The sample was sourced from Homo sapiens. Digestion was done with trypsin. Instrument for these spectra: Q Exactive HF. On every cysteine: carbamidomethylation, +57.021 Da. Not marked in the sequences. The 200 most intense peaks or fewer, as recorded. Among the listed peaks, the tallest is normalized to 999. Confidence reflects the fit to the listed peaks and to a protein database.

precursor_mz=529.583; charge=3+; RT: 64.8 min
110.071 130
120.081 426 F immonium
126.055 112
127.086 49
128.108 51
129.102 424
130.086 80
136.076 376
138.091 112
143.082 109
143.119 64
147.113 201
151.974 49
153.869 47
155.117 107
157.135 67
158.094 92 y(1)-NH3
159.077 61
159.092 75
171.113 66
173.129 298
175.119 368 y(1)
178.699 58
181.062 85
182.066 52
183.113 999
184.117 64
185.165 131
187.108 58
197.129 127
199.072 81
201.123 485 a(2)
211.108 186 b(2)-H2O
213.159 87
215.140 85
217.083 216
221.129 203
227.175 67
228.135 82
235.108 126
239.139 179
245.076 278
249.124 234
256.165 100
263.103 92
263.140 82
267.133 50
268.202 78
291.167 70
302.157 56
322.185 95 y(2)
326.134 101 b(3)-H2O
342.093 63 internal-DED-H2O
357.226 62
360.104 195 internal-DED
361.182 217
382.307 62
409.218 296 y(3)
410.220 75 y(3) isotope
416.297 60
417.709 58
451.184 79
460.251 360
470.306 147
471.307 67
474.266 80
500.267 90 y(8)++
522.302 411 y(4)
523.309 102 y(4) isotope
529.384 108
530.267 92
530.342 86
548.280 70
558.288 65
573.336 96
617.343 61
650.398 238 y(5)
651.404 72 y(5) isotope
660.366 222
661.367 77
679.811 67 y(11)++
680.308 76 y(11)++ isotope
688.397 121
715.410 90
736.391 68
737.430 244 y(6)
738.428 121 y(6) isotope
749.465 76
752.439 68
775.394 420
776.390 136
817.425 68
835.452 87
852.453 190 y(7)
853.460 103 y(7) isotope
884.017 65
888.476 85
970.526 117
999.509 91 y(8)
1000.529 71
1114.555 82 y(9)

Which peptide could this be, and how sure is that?
EVDEDFDSKLSFR
Certainty: high

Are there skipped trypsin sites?
1, located after K9.